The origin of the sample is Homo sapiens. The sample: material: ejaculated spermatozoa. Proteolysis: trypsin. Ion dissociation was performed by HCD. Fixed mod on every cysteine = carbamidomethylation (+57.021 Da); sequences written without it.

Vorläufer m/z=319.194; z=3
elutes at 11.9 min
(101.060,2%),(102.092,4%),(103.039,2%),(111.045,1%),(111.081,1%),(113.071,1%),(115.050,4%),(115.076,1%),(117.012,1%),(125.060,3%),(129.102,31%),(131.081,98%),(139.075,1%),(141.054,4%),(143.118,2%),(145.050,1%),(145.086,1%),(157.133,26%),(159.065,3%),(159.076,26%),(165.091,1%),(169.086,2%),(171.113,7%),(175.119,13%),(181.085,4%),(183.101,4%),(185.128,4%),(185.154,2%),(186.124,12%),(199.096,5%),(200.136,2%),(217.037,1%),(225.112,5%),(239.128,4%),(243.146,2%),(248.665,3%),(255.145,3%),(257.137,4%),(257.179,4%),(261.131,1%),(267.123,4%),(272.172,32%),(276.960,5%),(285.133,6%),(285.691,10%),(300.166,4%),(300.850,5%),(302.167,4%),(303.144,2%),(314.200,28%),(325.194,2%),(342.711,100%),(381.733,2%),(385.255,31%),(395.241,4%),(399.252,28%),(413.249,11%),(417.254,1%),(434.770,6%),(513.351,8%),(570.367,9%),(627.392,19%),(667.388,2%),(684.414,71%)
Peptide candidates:
1. SALGGGKLPR	near certain, 99%
PTMs: none; Monoisotopic mass: 954.5611 Da; Share of listed intensity explained: 69%; Backbone bonds with an ion: 8 of 9; Species: Homo sapiens
Marked peaks: 175.119 y1 | 272.172 y2 | 385.255 y3 | 513.351 y4 | 257.179 y4(2+) | 570.367 y5 | 285.691 y5(2+) | 627.392 y6 | 314.200 y6(2+) | 399.252 y8(2+) | 434.770 y9(2+) | 159.076 b2 | 342.711 b8(2+) | 255.145 y2-NH3 | 248.665 y4-NH3(2+) | 131.081 a2 | 115.050 int(GG) | 143.118 int(LG-CO) | 157.133 int(AL-CO) | 171.113 int(LG) | 185.128 int(AL) | 186.124 int(GK) | 243.146 int(GGK) | 300.166 int(GGGK)